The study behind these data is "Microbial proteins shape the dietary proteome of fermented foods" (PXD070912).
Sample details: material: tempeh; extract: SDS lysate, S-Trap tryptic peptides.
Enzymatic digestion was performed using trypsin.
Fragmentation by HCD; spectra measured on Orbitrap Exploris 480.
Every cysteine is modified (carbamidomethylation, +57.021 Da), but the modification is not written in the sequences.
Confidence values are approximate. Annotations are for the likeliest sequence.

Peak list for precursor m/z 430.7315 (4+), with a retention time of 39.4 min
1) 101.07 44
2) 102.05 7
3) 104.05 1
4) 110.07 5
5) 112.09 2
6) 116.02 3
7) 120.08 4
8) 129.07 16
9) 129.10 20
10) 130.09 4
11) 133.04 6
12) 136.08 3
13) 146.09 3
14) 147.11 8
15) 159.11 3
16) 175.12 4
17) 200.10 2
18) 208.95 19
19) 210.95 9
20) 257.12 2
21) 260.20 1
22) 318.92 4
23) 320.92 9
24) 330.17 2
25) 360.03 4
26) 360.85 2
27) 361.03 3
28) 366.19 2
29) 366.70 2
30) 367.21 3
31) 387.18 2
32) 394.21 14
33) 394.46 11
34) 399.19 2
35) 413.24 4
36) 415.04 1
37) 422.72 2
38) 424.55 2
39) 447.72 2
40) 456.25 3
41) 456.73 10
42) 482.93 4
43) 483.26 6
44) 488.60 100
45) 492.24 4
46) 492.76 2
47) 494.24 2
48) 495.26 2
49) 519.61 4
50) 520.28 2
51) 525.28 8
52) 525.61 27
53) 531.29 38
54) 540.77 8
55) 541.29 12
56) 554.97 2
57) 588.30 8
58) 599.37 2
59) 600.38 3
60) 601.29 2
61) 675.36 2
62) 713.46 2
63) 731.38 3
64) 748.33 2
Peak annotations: 175.12: y1 +R, 731.38: y6, 366.19: y6++, 492.76: y8++ +PR, 541.29: y9++ +P, 413.24: y10+++ +R, 456.25: y11+++ +E, 488.60: y12+++ +P, 366.70: y12++++, 531.29: y13+++ +Q, 554.97: y14+++ +A, 129.07: b2 +GA, 257.12: b3 +Q, 495.26: b9++, 675.36: y11-NH3++, 101.07: a2, 200.10: internal-AQ, 102.05: imm E, 112.09: imm R-NH3, 120.08: imm F
Interpretation: GAQPERPPRPPQSFR
Probability correct: 99%
Modifications: none
Explained intensity: 51%
Backbone bonds with an ion: 9 of 14